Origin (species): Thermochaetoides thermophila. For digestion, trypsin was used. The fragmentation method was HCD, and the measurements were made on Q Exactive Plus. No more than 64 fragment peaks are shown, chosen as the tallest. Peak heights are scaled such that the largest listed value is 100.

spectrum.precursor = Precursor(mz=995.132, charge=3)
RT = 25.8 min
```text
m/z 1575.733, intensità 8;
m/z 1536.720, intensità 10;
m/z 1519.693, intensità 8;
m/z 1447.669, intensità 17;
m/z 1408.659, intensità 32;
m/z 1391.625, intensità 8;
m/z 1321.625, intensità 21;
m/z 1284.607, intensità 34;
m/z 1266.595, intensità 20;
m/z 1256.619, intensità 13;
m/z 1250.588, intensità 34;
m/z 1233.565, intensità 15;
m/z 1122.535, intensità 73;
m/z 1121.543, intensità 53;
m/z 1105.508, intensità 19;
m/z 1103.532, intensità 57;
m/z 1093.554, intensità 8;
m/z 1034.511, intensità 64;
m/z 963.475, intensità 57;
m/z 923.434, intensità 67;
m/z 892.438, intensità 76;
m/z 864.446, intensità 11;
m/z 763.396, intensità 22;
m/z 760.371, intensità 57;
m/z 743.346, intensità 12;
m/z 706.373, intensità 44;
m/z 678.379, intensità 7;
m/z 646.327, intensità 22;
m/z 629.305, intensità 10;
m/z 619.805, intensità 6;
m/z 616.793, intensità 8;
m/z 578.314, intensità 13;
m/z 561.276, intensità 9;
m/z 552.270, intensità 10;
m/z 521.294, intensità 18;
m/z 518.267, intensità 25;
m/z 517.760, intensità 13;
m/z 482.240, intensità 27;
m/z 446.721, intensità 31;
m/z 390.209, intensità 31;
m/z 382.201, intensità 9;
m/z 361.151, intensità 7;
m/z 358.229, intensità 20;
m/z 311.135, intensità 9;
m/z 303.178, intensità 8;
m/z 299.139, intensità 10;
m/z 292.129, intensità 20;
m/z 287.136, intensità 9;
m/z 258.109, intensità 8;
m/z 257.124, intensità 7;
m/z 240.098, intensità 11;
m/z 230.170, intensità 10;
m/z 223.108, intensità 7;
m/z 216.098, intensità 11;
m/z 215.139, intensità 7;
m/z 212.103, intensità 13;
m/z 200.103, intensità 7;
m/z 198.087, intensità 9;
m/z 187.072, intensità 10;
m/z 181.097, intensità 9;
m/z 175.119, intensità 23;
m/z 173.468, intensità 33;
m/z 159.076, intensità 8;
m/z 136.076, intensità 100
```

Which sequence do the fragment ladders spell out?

Precursor m/z = 995.132, charge = 3+, neutral mass = 2982.374 Da.

Beginning at water plus a proton (19.018), read the y ions from the C-terminus:
y1 175.119: +156.101 = R
y2 303.178: +128.059 = Q
y3 390.209: +87.031 = S
y4 518.267: +128.058 = Q
y5 646.327: +128.060 = Q
y6 760.371: +114.044 = N
y7 923.434: +163.063 = Y
y9 1122.535: +199.101 = possibly A + Q
y10 1250.588: +128.053 = Q
y11 1321.625: +71.037 = A
y12 1408.659: +87.034 = S
y13 1536.720: +128.061 = Q
Beyond the last y ion, up to the whole peptide (MH+): 1446.66 = an unread stretch

b ladder from the N-terminus, baseline proton = 1.007:
b1 358.229: +357.222 = Q with the terminal +229.16
b2 521.294: +163.065 = Y
b3 578.314: +57.020 = G
b4 706.373: +128.059 = Q
b5 763.396: +57.023 = G
b6 892.438: +129.042 = E
b7 963.475: +71.037 = A
b8 1034.511: +71.036 = A
b9 1121.543: +87.032 = S
b10 1284.607: +163.064 = Y
b11 1447.669: +163.062 = Y
b12 1575.733: +128.064 = Q

That gives [+229.1629]-QYGQGEAASYYQSAQ{199.101}YNQQSQR; these steps do not settle the rest.

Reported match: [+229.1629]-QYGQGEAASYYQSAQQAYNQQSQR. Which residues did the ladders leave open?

QA accounts for the 199.101 gap (calc. 199.096).
Its calculated mass is 2982.370 Da, and the precursor gives 2982.374.

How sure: almost certain
Marked peaks: imm. Y (136.076), b6 (892.438), y9 (1122.535), y7 (923.434), b8 (1034.511), b7 (963.475), y6 (760.371), b9-H2O (1103.532), b9 (1121.543), b4 (706.373), y10 (1250.588), b10 (1284.607), y12 (1408.659), y3 (390.209), y4 (518.267), y1 (175.119), b5 (763.396), y5 (646.327), y11 (1321.625), b1 (358.229), b10-H2O (1266.595), internal YQ (292.129), y9-NH3 (1105.508), b2 (521.294), b11 (1447.669), y10-NH3 (1233.565), b3 (578.314), a10 (1256.619), y6-NH3 (743.346), internal QS (216.098), a6 (864.446), internal GEA-H2O (240.098), y13 (1536.720), y5-NH3 (629.305), internal GE (187.072), intact tag (230.170), internal QS-H2O (198.087), internal QSA (287.136), y12-NH3 (1391.625), y2 (303.178), y13-NH3 (1519.693), b12 (1575.733), internal GEA (258.109), y10-H2O^2 (616.793), internal AS (159.076), a9 (1093.554), internal QQ (257.124), internal AQ (200.103), a4 (678.379)